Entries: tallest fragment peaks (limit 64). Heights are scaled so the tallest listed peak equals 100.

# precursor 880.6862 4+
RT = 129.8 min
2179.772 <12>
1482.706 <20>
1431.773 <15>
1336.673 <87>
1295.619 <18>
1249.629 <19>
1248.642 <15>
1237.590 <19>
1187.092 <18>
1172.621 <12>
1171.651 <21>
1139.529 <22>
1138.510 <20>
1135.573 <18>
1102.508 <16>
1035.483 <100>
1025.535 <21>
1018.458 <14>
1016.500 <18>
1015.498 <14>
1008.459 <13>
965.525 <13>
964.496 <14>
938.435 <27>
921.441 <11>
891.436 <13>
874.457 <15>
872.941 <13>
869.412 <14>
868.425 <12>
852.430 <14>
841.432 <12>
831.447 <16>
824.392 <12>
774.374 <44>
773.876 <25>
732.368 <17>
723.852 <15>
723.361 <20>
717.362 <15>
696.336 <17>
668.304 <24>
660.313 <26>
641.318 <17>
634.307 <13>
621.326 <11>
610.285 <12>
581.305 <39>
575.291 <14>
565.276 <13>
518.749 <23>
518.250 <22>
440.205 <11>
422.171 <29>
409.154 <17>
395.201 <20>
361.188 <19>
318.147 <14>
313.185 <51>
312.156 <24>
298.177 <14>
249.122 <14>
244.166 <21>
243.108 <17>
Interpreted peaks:
249.122,b(2)
395.201,y(3)
409.154,b(3)
518.250,y(9)²⁺
518.749,y(9)²⁺ iso1
581.305,y(5)
610.285,b(13)-H2O²⁺
696.336,y(6)
824.392,y(7)
921.441,y(17)-H2O²⁺
938.435,y(8)
1015.498,y(19)²⁺
1018.458,y(9)-NH3
1035.483,y(9)
1138.510,b(12)
1237.590,b(13)
1295.619,y(11)
Matches:
#1 TFC(cam)IPHGGGGPGVGPVAVGAHLADFLPNQDSVGYR (90%)
Modifications: carbamidomethylation on C3; Molecular formula: C157H235N45O46S; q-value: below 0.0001; Protein match: Glycine dehydrogenase (decarboxylating) (gcvP, Q1LHM2); Position in protein: 721-755; Species: Cupriavidus metallidurans; Measured neutral mass: 3518.716 Da; Order not shown by the fragments: T1-F2, I4-G12, G14-V16, A17-D24, F25-L26, S31-V32, G33-R35

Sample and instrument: The biological material was derived from Cupriavidus metallidurans CH34. The proteins underwent trypsin digestion. The instrument in this experiment was Orbitrap Exploris 480; ions were fragmented by HCD.